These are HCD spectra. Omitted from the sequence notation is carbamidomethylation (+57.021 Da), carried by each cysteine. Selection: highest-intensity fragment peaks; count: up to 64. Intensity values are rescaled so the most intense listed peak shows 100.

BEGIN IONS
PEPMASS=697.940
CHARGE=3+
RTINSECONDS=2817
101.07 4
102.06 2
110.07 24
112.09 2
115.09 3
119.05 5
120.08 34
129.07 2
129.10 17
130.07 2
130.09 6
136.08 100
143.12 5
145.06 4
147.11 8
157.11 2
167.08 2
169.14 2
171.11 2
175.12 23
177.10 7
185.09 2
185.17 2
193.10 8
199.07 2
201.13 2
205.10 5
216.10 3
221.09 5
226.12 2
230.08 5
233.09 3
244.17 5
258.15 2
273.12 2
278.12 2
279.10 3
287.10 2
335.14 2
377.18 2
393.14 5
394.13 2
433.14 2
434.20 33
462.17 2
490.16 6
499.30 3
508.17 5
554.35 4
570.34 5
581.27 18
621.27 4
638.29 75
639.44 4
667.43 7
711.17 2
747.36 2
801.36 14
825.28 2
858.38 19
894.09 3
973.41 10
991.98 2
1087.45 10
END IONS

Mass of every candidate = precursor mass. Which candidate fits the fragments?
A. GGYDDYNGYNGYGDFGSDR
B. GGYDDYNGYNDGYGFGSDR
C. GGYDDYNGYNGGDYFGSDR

Option B: GGYDDYNGYNDGYGFGSDR.

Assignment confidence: secure, 99%
Fragment annotation:
112.09  immonium R-NH3
120.08  immonium F
136.08  immonium Y
145.06  int(GS)
157.11  y1-H2O
175.12  y1
177.10  int(GF-CO)
193.10  int(GY-CO)
205.10  int(GF)
221.09  int(GY)
230.08  int(ND)
273.12  y2-NH3
278.12  b3
279.10  int(YD)
287.10  int(NDG)
335.14  int(YNG)
377.18  y3
393.14  b4
394.13  int(YDD)
434.20  y4
490.16  b5-H2O
508.17  b5
581.27  y5
621.27  y6-NH3
638.29  y6
801.36  y7
825.28  b8-NH3
858.38  y8
973.41  y9
1087.45  y10